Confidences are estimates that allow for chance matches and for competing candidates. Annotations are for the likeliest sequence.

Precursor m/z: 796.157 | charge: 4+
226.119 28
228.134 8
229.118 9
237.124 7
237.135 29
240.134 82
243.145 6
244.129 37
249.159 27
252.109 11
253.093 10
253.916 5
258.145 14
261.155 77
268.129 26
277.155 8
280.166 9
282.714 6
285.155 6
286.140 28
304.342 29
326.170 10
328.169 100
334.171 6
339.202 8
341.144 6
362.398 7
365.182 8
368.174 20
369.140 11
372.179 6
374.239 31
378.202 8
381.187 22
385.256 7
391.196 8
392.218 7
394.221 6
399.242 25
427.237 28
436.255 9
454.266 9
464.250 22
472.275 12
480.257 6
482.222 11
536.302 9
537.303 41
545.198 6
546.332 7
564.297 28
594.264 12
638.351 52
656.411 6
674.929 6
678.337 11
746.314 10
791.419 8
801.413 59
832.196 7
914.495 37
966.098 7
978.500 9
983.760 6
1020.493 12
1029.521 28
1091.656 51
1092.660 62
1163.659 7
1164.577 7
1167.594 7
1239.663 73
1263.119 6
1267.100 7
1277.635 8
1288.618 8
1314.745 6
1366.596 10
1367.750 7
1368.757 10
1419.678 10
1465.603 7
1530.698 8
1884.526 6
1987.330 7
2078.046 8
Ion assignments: {"y2": 261.155, "y3": 374.239, "y4": 537.303, "y5": 638.351, "y6": 801.413, "y7": 914.495, "y8": 1029.521, "y10": 1239.663, "y11": 1367.750, "b3": 286.140, "b19^2+": 1020.493, "y2-H2O": 243.145, "y2-NH3": 244.129, "b3-H2O": 268.129, "b4-H2O": 365.182, "b5-H2O": 464.250, "a3": 258.145, "int(PLD)": 326.170, "int(PVM)": 328.169, "int(MVH)": 368.174, "int(IYT)": 378.202, "int(HDK)": 381.187, "int(YLN)": 391.196, "int(VPVM)": 427.237, "int(DKPL)": 454.266, "int(VHDK)": 480.257, "int(PVMVH)": 564.297, "int(PVMVHN)": 678.337, "y11 13C": 1368.757}
Proposed sequence: EGVPVMVHNLNDGTVHDKPLDIYTYLNK, 0.90
PTMs: none; Chemical formula: C142H221N37O44S; Theoretical neutral mass: 3180.5914 Da; Observed mass: 3180.599 Da

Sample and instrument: Protein cleavage by trypsin. The measurements were made on Q Exactive.